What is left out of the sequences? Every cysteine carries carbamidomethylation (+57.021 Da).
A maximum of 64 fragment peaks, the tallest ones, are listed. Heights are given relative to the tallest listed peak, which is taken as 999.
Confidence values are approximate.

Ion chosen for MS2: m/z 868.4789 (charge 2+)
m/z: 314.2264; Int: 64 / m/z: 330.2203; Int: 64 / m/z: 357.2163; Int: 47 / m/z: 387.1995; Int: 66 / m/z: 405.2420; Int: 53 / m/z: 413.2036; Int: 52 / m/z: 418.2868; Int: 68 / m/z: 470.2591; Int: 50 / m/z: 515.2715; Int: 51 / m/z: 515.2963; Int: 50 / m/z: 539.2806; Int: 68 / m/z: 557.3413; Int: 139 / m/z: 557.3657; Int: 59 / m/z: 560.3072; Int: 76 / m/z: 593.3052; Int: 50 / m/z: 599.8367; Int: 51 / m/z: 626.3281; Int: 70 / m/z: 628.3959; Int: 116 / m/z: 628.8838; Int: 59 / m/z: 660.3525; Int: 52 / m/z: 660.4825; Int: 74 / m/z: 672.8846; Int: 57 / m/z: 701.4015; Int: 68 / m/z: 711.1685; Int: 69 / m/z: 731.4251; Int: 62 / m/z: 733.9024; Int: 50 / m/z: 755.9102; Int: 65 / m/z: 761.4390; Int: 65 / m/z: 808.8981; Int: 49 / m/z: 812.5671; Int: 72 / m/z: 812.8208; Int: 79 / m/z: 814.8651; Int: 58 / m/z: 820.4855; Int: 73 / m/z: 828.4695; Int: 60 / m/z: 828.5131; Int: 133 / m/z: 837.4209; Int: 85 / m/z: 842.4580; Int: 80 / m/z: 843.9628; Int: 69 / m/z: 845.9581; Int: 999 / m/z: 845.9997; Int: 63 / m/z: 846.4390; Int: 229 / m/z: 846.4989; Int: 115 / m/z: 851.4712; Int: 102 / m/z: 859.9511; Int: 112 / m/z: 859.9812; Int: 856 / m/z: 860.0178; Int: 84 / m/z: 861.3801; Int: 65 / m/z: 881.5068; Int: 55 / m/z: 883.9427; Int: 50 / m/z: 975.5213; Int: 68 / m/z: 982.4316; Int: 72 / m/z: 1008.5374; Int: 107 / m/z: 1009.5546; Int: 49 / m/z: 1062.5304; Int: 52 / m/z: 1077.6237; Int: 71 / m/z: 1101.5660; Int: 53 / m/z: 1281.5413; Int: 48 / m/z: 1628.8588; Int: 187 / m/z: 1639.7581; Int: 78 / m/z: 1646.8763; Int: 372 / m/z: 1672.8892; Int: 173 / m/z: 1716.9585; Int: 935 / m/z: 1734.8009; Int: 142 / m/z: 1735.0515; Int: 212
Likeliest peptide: QKFQQTFVTAPATLR, probability 0.60
Neutral mass: 1734.943 Da
Assignments:
- y5, 557.3413
- prec-17^2, 859.9511
- b3-17, 387.1995
- b5, 660.3525
- b4-17, 515.2715

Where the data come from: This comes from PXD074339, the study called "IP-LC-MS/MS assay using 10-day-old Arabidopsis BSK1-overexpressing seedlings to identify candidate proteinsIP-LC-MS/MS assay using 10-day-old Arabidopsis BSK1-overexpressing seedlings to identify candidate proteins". Source organism: Arabidopsis thaliana. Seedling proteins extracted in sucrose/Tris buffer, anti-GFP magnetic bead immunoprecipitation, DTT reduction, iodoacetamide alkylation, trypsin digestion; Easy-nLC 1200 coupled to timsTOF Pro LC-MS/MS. Sample details: material: seedlings; time: 10 days; extract: anti-GFP immunoprecipitation. Proteins were subjected to digestion with trypsin. Instrument used: timsTOF Pro. Fragmentation used: CID.